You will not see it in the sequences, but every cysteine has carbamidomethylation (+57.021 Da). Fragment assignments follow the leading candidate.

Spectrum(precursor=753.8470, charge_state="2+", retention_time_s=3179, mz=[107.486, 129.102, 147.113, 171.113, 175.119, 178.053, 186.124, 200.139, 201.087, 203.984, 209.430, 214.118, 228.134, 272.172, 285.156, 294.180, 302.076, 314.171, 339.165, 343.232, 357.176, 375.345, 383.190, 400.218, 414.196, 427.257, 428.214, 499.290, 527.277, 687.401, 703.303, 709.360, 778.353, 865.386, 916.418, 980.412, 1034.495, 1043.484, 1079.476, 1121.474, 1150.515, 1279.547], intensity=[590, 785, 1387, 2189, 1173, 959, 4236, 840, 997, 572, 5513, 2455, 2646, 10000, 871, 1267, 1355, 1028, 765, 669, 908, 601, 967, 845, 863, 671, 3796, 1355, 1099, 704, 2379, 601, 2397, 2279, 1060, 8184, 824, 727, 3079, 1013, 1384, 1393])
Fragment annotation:
175.119,y1 +R
778.353,y7
865.386,y8 +S
980.412,y9 +D
1079.476,y10 +V
1150.515,y11 +A
1279.547,y12 +E
228.134,b3 +GGI
357.176,b4 +E
428.214,b5 +A
527.277,b6 +V
339.165,b4-H2O
200.139,a3
400.218,a5
499.290,a6
314.171,internal IEA
Sequences that fit:
- GGIEAVDSGQM(ox)EAAR | secure
Mods: oxidation on M11; Error: +0.9 ppm; Explained intensity: 43%; From protein: Glutamine ABC transporter substrate-binding protein (BSQ49_09245, A0A3S6QVP1); Stretches of unproven order: G1-I3, G9-A14

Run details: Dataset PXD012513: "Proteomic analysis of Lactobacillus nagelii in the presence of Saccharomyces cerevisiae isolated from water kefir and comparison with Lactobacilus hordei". The sample: organism: Liquorilactobacillus hordei; strain: TMW 1.1822; material: whole culture cells; treatment: none (single culture); time: 10 hour; medium: water kefir medium. Proteins were digested with trypsin. Setup: Q Exactive HF, HCD.